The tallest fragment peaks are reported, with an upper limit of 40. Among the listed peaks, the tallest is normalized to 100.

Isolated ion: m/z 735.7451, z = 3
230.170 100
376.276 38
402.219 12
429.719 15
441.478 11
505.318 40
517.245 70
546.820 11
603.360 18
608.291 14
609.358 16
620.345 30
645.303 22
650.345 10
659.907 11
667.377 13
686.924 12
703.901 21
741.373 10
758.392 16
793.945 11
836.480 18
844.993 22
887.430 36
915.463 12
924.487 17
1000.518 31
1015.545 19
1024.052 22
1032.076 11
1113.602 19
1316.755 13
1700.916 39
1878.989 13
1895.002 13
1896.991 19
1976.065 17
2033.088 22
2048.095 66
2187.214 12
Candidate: (+229.16)-GDDQLELIK(+229.16)DDEK(+229.16) - firm
PTMs: a TMT 6/10/11-plex tag on the N-terminus, a TMT 6/10/11-plex tag on K9 and a TMT 6/10/11-plex tag on K13
Chemical formula: C87[13C]12H164N19[15N]3O33
Monoisotopic mass: 2204.2145 Da
Precursor mass error: -0.5 ppm
Explained intensity: 59%
Cleavages seen: 10 of 12
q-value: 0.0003
Fragment assignments:
230.170 100 cleaved tag
376.276 38 y1
402.219 12 b2
429.719 15 n/a
441.478 11 n/a
505.318 40 y2
517.245 70 b3
546.820 11 y5²⁺
603.360 18 y6²⁺
608.291 14 n/a
609.358 16 n/a
620.345 30 y3
645.303 22 b4
650.345 10 n/a
659.907 11 y7²⁺
667.377 13 n/a
686.924 12 n/a
703.901 21 n/a
741.373 10 b5-NH3
758.392 16 b5
793.945 11 n/a
836.480 18 y10-NH3²⁺
844.993 22 y10²⁺
887.430 36 b6
915.463 12 n/a
924.487 17 n/a
1000.518 31 b7
1015.545 19 n/a
1024.052 22 n/a
1032.076 11 n/a
1113.602 19 b8
1316.755 13 n/a
1700.916 39 b11
1878.989 13 n/a
1895.002 13 n/a
1896.991 19 n/a
1976.065 17 n/a
2033.088 22 n/a
2048.095 66 n/a
2187.214 12 n/a

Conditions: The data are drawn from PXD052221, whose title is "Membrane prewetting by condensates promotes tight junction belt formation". The sample was obtained from Canis lupus familiaris. Sample details: strain: MDCK-II. Enzymatic digestion was performed using trypsin. Instrument used: Orbitrap Fusion Lumos.